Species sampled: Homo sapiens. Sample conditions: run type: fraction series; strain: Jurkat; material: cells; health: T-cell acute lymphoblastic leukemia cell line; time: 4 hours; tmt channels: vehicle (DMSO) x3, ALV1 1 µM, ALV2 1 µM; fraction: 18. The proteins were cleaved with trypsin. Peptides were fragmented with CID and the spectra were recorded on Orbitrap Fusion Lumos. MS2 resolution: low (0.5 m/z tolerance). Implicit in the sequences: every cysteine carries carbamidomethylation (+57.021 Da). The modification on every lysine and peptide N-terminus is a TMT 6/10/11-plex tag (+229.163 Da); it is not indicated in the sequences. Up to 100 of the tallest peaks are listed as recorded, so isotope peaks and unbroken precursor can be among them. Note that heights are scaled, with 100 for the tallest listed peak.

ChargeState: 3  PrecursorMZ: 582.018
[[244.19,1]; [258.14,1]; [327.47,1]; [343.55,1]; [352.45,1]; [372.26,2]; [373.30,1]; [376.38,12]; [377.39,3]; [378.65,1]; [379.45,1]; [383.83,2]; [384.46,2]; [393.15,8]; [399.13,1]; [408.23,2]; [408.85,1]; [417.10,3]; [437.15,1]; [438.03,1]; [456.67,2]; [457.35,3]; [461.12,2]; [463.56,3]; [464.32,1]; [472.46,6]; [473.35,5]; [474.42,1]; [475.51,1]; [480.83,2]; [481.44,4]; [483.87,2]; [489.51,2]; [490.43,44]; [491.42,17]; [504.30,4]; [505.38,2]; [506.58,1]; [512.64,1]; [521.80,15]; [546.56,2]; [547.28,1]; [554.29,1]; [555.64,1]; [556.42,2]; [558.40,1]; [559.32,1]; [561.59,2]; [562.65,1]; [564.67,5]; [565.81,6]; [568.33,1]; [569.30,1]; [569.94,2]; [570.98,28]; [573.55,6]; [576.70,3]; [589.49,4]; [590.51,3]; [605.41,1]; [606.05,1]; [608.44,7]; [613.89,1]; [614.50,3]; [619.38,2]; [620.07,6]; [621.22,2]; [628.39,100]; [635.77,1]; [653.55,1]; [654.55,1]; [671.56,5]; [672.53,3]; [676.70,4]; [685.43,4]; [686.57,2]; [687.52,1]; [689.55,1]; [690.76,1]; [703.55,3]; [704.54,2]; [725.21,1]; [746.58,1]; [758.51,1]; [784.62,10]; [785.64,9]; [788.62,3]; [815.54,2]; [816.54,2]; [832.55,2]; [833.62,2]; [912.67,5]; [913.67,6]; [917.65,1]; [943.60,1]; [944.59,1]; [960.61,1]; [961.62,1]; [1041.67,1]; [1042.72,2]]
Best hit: LLNTLQENVNK (prob. 99%)
Modifications: only the fixed ones | Calculated monoisotopic mass: 1743.0296 Da | Intensity explained: 28% | Bonds covered: 7 of 10 | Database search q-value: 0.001 | Protein match: Exportin-5 (XPO5, Q9HAV4) | Protein positions: 193-203 | Species: Homo sapiens | Observed mass: 1743.032 Da | Termini: one end was not made by the enzyme | Residues whose order the peaks leave open: L1-T4
Matched peaks:
ion	m/z
y2	490.43
y2 isotope	491.42
b7 2+	521.80
y1	376.38
b5	784.62
b4	671.56
b6	912.67
y3	589.49
y1 isotope	377.39
y4	703.55
y6 2+	480.83
y5-NH3	815.54
y4 isotope	704.54